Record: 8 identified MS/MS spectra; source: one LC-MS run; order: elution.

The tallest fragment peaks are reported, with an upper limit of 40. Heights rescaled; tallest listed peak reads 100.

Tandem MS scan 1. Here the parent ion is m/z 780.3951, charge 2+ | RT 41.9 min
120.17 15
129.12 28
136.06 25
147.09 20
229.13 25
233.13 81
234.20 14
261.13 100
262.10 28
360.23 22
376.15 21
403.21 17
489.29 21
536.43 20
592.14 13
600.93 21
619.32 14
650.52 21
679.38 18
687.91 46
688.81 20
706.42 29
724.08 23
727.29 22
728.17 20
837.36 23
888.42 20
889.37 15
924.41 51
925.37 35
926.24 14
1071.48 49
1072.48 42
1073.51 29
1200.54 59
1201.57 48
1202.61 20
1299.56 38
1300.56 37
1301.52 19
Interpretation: IFVEFSMSSEKQK (secure)
Modified residues: none
Mass error: +3.5 ppm
Labelled peaks: 120.17: imm(F); 129.12: y1-H2O; 147.09: y1; 233.13: a2; 261.13: b2; 360.23: b3; 403.21: y3; 489.29: b4; 536.43: y9²⁺; 600.93: y10²⁺; 619.32: y5; 650.52: y11²⁺; 706.42: y6; 724.08: y12²⁺; 837.36: y7; 924.41: y8; 925.37: y8 iso1; 1071.48: y9; 1072.48: y9 iso1; 1200.54: y10; 1201.57: y10 iso1; 1299.56: y11; 1300.56: y11 iso1

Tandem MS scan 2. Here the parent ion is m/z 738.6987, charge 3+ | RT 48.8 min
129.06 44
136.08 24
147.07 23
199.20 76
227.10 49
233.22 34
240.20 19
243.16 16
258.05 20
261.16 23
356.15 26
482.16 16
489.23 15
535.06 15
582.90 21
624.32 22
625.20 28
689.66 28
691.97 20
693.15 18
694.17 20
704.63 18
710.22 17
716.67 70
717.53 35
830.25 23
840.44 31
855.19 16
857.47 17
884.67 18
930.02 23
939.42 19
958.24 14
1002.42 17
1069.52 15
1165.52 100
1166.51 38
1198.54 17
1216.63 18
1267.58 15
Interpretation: LLEVSENYTPEVSEYKEGK (probable)
Modified residues: none
Mass error: +0.1 ppm
Labelled peaks: 129.06: y1-H2O; 136.08: imm(Y); 147.07: y1; 199.20: a2; 227.10: b2; 356.15: b3; 535.06: y9²⁺; 624.32: y5; 840.44: y7; 930.02: y16²⁺; 939.42: y8; 1165.52: y10; 1166.51: y10 iso1

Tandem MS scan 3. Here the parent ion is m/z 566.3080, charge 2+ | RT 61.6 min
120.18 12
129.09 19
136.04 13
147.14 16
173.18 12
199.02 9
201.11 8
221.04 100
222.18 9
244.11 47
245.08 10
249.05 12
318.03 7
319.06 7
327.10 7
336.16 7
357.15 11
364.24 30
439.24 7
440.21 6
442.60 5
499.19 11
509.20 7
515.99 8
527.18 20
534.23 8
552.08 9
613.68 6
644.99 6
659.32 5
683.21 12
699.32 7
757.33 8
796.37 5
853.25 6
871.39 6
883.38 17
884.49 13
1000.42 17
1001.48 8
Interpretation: TFSIYYIPK (secure)
Modified residues: none
Mass error: +0.2 ppm
Labelled peaks: 120.18: imm(F); 129.09: y1-H2O; 136.04: imm(Y); 147.14: y1; 221.04: a2; 244.11: y2; 249.05: b2; 318.03: b3-H2O; 319.06: b3-NH3; 336.16: b3; 357.15: y3; 515.99: y8²⁺; 683.21: y5; 757.33: b6-H2O; 796.37: y6; 871.39: b7-NH3; 883.38: y7

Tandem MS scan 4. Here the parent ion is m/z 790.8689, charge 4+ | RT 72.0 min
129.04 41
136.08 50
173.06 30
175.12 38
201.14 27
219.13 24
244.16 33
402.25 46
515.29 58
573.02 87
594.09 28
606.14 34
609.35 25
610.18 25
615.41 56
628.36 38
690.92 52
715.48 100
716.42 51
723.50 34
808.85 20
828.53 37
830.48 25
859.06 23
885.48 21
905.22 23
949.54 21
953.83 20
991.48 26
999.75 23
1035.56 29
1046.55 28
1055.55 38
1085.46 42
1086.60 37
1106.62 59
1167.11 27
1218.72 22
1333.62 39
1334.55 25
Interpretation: QHHSEALSFGSSWEVEEECCGISVQILR (probable)
Modified residues: none
Mass error: +2.4 ppm
Taxon: Xenopus laevis
Labelled peaks: 175.12: y1; 201.14: y3²⁺; 402.25: b7²⁺; 628.36: y5; 690.92: b18³⁺; 715.48: y6; 716.42: y6 iso1; 828.53: y7; 885.48: y8; 1035.56: b18²⁺; 1167.11: b21²⁺

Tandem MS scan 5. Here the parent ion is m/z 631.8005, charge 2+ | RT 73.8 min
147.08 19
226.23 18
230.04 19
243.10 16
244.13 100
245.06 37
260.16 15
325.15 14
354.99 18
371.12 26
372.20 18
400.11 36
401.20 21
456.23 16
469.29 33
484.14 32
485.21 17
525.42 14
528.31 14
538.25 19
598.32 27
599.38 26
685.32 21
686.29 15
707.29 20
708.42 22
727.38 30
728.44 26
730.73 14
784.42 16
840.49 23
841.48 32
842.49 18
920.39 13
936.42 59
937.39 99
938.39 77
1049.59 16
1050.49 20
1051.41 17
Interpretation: EDSFVFYDLK (probable)
Modified residues: none
Mass error: -0.2 ppm
Taxon: Xenopus laevis
Labelled peaks: 147.08: y1; 243.10: y2-NH3; 260.16: y2; 538.25: y4; 685.32: y5; 707.29: b6-H2O; 784.42: y6

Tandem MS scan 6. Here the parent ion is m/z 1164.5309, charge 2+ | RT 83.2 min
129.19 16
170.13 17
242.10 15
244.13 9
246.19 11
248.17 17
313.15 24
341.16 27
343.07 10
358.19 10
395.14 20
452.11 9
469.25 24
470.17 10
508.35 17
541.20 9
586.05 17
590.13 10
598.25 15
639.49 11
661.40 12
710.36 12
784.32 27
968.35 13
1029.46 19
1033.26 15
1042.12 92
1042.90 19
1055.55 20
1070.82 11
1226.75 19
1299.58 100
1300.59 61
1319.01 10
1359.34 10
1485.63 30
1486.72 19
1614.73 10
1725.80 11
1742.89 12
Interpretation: NMPSGVQEGEPFSEEAMLFTK (secure)
Modified residues: none
Mass error: +1.0 ppm
Labelled peaks: 129.19: y1-H2O; 246.19: b2; 248.17: y2; 343.07: b3; 395.14: y3; 469.25: b5-H2O; 508.35: y4; 586.05: b6; 639.49: y5; 710.36: y6; 968.35: y8; 1029.46: b10; 1042.12: y19²⁺; 1055.55: y9; 1299.58: y11; 1300.59: y11 iso1; 1485.63: y13; 1486.72: y13 iso1; 1614.73: y14; 1725.80: y15-NH3; 1742.89: y15

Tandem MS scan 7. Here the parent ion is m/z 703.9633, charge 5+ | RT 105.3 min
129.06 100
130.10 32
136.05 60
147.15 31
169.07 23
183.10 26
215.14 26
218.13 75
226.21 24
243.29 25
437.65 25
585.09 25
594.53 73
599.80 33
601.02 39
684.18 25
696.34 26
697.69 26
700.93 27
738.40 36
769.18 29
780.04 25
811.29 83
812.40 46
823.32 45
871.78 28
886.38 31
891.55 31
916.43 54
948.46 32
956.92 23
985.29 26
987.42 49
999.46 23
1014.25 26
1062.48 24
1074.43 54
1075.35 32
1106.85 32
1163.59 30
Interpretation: ELKDDLKGDLSGNFEHIMVSLILHPAYFDAK (probable)
Modified residues: none
Mass error: -0.1 ppm
Labelled peaks: 129.06: y1-H2O; 136.05: imm(Y); 147.15: y1; 215.14: a2; 218.13: y2; 243.29: b2; 696.34: b6-H2O or y6-H2O; 811.29: y7; 812.40: y7 iso1; 948.46: y8; 956.92: b17²⁺; 1014.25: b9; 1062.48: b19-H2O²⁺

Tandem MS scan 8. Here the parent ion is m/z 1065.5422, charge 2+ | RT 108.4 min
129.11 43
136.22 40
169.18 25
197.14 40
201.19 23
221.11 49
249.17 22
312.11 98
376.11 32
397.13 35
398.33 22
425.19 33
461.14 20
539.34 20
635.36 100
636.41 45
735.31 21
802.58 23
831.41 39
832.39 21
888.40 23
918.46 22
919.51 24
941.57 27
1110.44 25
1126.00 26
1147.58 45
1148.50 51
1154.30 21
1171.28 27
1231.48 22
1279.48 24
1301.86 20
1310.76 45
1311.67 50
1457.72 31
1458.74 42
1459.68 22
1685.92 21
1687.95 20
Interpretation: TFPVDIFYTQSPVPDYLK (probable)
Modified residues: none
Mass error: -1.1 ppm
Taxon: Xenopus laevis
Labelled peaks: 129.11: y1-H2O; 136.22: imm(Y); 221.11: a2; 249.17: b2; 635.36: y5; 636.41: y5 iso1; 831.41: y7; 832.39: y7 iso1; 918.46: y8; 941.57: y16²⁺; 1147.58: y10; 1310.76: y11; 1457.72: y12; 1685.92: y14

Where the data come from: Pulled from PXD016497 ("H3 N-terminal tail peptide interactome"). The sample comes from Xenopus laevis. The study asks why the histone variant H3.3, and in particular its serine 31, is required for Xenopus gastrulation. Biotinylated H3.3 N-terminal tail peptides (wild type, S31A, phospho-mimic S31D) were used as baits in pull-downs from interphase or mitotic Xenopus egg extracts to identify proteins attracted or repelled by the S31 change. Conditions of this sample: material: egg extract; extract: biotinylated H3.3 N-terminal tail peptide pull-down, streptavidin beads. Proteolysis was carried out with trypsin. Spectra from Orbitrap Fusion, fragmentation method HCD. Low-resolution MS/MS; allow 0.5 m/z on fragment masses.